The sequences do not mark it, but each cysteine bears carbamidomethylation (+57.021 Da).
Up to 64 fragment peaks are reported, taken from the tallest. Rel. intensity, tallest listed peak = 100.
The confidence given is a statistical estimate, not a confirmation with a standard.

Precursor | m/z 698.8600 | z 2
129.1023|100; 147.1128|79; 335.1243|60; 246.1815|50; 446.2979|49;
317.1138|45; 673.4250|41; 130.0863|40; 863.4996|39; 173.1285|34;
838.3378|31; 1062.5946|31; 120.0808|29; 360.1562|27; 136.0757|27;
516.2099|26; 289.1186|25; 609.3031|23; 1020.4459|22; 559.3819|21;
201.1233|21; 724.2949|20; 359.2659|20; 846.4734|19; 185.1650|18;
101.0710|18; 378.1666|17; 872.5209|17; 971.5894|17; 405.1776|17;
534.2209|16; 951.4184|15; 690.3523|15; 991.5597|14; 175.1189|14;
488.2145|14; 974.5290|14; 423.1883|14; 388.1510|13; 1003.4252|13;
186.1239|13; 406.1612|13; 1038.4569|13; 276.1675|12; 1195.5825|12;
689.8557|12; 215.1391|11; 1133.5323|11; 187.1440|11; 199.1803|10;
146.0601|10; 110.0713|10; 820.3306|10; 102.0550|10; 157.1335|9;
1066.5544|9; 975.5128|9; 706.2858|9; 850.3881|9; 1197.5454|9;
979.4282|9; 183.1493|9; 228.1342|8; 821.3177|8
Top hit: unidentified
Observed mass: 1395.705 Da

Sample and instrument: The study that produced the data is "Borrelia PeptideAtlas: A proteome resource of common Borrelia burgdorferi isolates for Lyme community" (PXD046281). Taxonomy: Borreliella burgdorferi. The sample: run type: fraction series; strain: B31-5A4; extract: total proteome, high pH reversed-phase fractionation; fraction: fraction 2.